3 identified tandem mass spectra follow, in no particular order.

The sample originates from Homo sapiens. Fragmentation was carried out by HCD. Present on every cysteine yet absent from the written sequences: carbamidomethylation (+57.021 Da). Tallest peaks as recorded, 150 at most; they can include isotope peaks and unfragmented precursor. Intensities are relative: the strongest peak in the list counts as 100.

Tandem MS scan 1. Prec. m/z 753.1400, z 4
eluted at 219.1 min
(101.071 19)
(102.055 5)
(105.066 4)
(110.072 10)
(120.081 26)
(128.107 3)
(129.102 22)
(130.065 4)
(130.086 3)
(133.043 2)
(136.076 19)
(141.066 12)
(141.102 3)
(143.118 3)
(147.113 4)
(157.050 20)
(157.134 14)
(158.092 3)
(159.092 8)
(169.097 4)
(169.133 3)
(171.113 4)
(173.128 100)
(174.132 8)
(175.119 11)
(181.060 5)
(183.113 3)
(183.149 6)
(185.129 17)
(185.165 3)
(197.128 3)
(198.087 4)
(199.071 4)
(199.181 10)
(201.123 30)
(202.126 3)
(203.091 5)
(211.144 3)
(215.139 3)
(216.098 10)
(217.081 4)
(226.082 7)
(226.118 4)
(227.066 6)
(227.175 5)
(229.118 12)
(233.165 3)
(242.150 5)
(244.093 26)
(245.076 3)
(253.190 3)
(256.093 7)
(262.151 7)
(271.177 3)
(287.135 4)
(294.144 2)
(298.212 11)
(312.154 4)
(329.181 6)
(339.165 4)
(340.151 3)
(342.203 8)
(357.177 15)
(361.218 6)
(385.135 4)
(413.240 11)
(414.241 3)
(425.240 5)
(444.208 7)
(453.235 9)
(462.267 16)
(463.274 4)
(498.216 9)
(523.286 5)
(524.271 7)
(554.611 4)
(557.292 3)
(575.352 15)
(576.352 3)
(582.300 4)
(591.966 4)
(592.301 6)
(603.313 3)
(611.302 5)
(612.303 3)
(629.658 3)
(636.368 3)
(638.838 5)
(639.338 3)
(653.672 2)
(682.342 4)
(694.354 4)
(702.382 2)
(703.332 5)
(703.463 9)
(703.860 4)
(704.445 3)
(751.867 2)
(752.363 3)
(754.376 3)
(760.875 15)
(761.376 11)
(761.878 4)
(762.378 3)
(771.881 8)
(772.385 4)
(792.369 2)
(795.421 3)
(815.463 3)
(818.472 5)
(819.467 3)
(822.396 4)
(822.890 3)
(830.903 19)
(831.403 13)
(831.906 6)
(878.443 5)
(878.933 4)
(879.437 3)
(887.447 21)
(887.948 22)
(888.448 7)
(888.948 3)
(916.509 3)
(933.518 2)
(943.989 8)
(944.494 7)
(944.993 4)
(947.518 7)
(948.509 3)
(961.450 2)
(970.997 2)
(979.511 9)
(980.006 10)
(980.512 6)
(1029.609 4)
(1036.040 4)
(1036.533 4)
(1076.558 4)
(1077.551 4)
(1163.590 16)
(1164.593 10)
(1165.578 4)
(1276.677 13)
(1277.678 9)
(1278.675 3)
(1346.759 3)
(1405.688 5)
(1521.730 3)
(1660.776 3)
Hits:
* (+43.01)-YKSLQDIIAILGMDELSEEDKLTVSR, 90%
Protein's organism: Homo sapiens
Fragment assignments: imm Q 101.071, imm Y 136.076, y4+ 462.267, y10+ 1163.590, y5+ 575.352, y13++ 760.875, y11+ 1276.677, y1+ 175.119, y13++ isotope 761.376, y10+ isotope 1164.593, y11+ isotope 1277.678, y8+ 947.518, y2+ 262.151, y3+ 361.218, y7+ 818.472, b3-NH3++ 203.091, imm E 102.055, y11++ 638.838, y10++ 582.300, y9+ 1076.558, y12-H2O++ 694.354, y4+ isotope 463.274, y13++ 2nd isotope 761.878, y5+ isotope 576.352, y1-NH3+ 158.092, y13++ 3rd isotope 762.378, y11+ 2nd isotope 1278.675, y11++ isotope 639.338

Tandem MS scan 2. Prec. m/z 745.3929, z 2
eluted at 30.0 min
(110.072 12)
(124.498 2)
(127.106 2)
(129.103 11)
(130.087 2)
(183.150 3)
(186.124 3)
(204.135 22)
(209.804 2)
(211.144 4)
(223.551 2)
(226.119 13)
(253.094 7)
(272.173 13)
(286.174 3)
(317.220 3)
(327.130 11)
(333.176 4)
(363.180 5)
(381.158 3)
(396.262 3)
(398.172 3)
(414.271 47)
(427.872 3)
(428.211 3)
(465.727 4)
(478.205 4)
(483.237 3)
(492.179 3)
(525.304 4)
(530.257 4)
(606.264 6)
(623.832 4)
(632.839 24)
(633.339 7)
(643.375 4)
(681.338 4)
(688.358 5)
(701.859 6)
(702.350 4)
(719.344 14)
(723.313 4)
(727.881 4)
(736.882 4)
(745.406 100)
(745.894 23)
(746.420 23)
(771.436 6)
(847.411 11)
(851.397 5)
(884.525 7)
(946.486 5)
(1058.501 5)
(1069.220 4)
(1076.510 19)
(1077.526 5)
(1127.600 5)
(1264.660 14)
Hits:
* PQHDQIQTQPLGK, 99%
Protein's organism: Homo sapiens
Fragment assignments: y4+ 414.271, y11++ 632.839, y2+ 204.135, b9+ 1076.510, y11+ 1264.660, b6+ 719.344, b2+ 226.119, imm H 110.072, y1-H2O+ 129.103, b7+ 847.411, y8+ 884.525, int(HD) 253.094, y11++ isotope 633.339, b5+ 606.264, y7+ 771.436, b9-H2O+ 1058.501, y12-NH3++ 688.358, y10+ 1127.600, b3+ 363.180, y6+ 643.375, int(PL) 211.144, b4+ 478.205, b8-H2O++ 465.727, precursor-NH3++ 736.882, y5-NH3+ 525.304, b9-NH3++ 530.257, y11-H2O++ 623.832, y4-H2O+ 396.262, y3+ 317.220, y2-H2O+ 186.124, int(PL-CO) 183.150, y1-NH3+ 130.087

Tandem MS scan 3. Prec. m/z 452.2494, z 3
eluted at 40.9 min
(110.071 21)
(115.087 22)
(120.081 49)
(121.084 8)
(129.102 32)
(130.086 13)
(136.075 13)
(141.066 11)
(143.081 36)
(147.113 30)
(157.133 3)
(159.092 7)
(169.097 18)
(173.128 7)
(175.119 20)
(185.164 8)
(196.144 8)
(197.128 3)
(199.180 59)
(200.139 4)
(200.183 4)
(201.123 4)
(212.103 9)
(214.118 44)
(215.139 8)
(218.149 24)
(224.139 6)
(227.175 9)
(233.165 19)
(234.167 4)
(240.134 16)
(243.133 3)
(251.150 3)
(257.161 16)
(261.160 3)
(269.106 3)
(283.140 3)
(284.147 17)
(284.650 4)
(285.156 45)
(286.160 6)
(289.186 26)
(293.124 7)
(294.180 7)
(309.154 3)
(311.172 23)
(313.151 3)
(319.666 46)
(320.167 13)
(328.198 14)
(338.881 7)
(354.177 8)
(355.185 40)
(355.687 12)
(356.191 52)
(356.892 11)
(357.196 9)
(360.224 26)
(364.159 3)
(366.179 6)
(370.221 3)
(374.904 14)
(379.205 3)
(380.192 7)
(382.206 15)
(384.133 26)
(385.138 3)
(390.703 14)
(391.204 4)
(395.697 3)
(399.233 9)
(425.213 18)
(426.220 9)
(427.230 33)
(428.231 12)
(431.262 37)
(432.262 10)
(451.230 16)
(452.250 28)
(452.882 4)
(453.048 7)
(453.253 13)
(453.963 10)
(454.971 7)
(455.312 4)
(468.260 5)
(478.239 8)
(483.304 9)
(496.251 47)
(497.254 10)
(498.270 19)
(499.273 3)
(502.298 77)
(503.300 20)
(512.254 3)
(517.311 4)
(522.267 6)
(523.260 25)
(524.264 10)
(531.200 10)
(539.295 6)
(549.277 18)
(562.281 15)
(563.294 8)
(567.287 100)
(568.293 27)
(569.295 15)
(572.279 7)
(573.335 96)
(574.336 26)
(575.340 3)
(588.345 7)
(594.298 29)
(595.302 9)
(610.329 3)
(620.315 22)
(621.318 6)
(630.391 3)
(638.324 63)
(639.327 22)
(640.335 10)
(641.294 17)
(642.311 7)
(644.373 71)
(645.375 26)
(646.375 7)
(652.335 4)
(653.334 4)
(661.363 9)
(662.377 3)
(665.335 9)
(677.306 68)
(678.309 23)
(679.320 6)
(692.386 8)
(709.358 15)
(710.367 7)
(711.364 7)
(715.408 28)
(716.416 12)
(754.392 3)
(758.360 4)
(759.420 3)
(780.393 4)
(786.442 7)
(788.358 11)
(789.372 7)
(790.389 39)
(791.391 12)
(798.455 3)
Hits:
* (+43.01)-AAAAAAVAAAAAAAAAK, 90%
Protein's organism: Homo sapiens
Fragment assignments: y7+ 573.335, y6+ 502.298, y8+ 644.373, int(AAAA) 285.156, int(AAA) 214.118, y5+ 431.262, y1-H2O+ 129.102, y1+ 147.113, y9+ 715.408, precursor+++ 452.250, y3+ 289.186, y4+ 360.224, y7+ isotope 574.336, y8+ isotope 645.375, y2+ 218.149, y6+ isotope 503.300, y1-NH3+ 130.086, y9+ isotope 716.416, y5+ isotope 432.262, y8+ 2nd isotope 646.375, y10+ 786.442, int(AAAA) isotope 286.160, y2-NH3+ 201.123, y2-H2O+ 200.139, y7+ 2nd isotope 575.340